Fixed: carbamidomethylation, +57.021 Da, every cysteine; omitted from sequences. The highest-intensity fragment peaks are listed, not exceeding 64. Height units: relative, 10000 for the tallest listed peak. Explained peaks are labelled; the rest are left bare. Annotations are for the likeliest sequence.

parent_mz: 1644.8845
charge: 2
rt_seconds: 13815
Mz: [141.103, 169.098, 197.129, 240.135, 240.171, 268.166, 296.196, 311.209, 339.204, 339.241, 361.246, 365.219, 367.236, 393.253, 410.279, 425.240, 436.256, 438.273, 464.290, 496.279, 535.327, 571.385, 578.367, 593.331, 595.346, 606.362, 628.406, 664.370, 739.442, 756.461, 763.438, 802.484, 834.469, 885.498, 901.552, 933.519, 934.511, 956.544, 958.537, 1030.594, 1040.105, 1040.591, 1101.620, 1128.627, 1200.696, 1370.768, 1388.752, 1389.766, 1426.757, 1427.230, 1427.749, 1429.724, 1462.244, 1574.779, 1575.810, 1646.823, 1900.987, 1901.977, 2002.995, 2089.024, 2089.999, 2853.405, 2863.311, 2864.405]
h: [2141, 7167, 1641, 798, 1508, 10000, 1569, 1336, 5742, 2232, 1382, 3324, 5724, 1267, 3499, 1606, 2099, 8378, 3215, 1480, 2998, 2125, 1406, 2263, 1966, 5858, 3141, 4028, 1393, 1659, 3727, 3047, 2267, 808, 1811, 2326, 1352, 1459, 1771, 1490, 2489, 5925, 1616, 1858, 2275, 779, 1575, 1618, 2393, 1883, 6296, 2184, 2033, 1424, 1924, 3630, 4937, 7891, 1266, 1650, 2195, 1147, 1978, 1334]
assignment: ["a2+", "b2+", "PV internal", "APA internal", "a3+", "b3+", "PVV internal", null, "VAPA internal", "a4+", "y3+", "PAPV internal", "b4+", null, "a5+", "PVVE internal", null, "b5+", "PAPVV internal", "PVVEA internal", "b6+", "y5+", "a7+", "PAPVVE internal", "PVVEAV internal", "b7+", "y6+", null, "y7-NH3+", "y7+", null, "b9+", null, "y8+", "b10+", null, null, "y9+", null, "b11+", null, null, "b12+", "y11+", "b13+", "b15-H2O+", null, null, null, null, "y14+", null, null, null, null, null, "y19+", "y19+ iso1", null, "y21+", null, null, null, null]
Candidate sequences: {"PAVVAPAPVVEAVSTPSAAFPSDATAEQGPILTK": "very high"}
Modifications: none
Elemental formula: C148H238N36O48
Monoisotopic mass: 3287.7289 Da
Mass error: +7.8 ppm
Backbone bonds with an ion: 20 of 33

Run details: Source organism: Homo sapiens. Conditions of this sample: material: cell line; strain: A2780. The sample was digested using trypsin. The fragments were produced by HCD.